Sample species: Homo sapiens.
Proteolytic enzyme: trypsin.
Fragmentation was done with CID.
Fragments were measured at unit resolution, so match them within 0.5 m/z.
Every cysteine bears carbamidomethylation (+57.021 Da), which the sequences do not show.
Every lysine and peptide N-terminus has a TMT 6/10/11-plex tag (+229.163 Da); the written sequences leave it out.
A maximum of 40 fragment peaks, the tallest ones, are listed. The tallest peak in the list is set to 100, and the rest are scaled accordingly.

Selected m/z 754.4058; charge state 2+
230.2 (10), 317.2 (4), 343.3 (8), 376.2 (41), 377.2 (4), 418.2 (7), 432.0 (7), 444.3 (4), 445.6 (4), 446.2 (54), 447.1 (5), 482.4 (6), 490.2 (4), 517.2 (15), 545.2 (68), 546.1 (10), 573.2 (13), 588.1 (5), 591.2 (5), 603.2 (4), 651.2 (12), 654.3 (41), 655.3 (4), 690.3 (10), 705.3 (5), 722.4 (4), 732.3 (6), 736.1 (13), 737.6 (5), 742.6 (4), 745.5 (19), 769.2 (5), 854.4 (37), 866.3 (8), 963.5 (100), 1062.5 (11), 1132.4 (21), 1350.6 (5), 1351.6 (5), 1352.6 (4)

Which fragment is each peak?
y1 at 376.2; y3 at 654.3; y4 at 769.2; y5 at 866.3; y6 at 963.5; y6^2 at 482.4; y7 at 1062.5; b1 at 317.2; b2 at 446.2; b3 at 545.2; b6 at 854.4; b8 at 1132.4; a2 at 418.2; a3 at 517.2; precursor-H2O^2 at 745.5; y1+i at 377.2; b2+i at 447.1; b3+i at 546.1; y3+i at 655.3

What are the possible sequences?
SEVPPDYDK (firm, 99%)

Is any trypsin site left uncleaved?
No, none.

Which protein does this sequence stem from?
Cyclin-Y (CCNY, Q8ND76), residues 155 to 163.

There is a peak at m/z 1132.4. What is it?
m/z 1132.4 represents b8, namely the first 8 residues (SEVPPDYD), charge 1+.

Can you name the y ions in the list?
y1, y3, y4, y5, y6 and y7.